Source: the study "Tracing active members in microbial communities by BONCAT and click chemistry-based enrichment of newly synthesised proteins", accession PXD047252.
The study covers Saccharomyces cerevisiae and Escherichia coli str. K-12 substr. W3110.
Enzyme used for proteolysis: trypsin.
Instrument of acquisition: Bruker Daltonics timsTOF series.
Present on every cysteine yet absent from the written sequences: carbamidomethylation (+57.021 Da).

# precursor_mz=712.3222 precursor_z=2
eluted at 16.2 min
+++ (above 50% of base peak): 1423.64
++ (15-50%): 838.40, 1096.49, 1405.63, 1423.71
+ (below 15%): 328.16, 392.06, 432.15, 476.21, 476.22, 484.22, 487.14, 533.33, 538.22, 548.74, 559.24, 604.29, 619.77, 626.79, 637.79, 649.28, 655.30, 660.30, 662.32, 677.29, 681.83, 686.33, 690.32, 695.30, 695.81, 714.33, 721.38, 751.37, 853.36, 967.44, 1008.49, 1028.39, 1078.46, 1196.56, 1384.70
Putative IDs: {"NGGVEESFKGEDR": 0.99}
Calculated monoisotopic mass: 1422.6375 Da; Error: -5.4 ppm; Matched intensity: 66%; Cleavages seen: 8 of 12; Source protein: 2,3-bisphosphoglycerate-independent phosphoglycerate mutase (gpmI, Q8XDE9); Precursor neutral mass: 1422.630 Da; Termini: one end was not made by the enzyme; Order not shown by the fragments: G3-V4, G10-R13
What each peak is: 328.16 b4, 476.21 y4, 484.22 y8^2, 548.74 y9^2, 559.24 b11-17^2, 604.29 y5, 626.79 y11^2, 655.30 y12^2, 751.37 y6, 838.40 y7, 967.44 y8, 1078.46 y9-18, 1096.49 y9, 1423.64 precursor